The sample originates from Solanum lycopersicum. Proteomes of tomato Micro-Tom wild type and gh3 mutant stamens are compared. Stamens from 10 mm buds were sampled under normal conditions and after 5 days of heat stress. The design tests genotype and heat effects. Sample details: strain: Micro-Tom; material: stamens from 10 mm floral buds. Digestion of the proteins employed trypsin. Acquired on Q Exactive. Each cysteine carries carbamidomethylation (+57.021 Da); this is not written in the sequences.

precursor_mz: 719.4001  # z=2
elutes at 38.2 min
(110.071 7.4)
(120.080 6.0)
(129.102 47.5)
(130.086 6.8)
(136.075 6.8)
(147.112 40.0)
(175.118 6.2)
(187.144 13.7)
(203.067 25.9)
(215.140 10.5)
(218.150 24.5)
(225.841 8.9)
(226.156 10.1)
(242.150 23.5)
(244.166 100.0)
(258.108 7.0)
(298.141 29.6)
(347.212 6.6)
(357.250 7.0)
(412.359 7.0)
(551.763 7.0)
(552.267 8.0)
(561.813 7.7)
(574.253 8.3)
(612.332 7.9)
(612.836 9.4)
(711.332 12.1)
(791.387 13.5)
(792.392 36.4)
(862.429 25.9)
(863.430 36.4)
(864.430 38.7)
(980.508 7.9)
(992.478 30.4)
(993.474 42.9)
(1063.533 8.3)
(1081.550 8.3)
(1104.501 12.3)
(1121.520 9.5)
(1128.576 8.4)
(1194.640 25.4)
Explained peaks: {"147.112": "y(1)", "244.166": "y(2)", "357.250": "y(3)", "561.813": "y(9)(2+)", "612.332": "y(10)(2+)", "215.140": "b(2)", "711.332": "b(6)", "1081.550": "b(9)", "1194.640": "b(10)", "129.102": "y(1)-H2O", "130.086": "y(1)-NH3", "226.156": "y(2)-H2O", "1063.533": "b(9)-H2O", "187.144": "a(2)", "110.071": "imm. H", "612.836": "y(10)(2+) isotope"}
Candidate: TLTHEEIKEIPK
Est. probability: 0.99
Runners-up: nothing close
Modified residues: none
Chemical formula: C64H108N16O21
Precursor error: -1.3 ppm
Bonds covered: 6 of 11
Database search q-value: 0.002
From protein: Uncharacterized protein (A0A3Q7FGU8)
Location: 421-432
Species: Solanum lycopersicum
Order taken from the database: T1-L2, H4-E6, I7-E9